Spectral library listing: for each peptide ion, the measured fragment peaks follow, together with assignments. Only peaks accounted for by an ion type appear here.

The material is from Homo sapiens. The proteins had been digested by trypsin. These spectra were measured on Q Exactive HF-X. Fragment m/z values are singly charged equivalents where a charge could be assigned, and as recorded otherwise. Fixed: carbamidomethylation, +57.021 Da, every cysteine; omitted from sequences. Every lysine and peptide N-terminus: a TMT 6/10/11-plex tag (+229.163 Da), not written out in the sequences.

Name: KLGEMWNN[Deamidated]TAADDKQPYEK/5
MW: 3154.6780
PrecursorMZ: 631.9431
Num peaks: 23
101.071 83 imm Q
136.076 235 imm Y
159.092 475 imm W
230.171 999 whole tag
376.277 314 y1
505.320 221 y2
765.437 319 y4
858.585 149 a4
886.579 584 b4
989.624 177 a5
1017.620 616 b5
1175.709 172 a6
1203.700 190 b6
1250.759 114 y6
1317.741 366 b7
1365.778 62 y7
1415.744 58 b8-NH3
1432.769 236 b8
1480.810 101 y8
1515.808 112 b9-H2O
1533.824 98 b9
1551.848 135 y9
1622.888 122 y10
Certainty: 0.95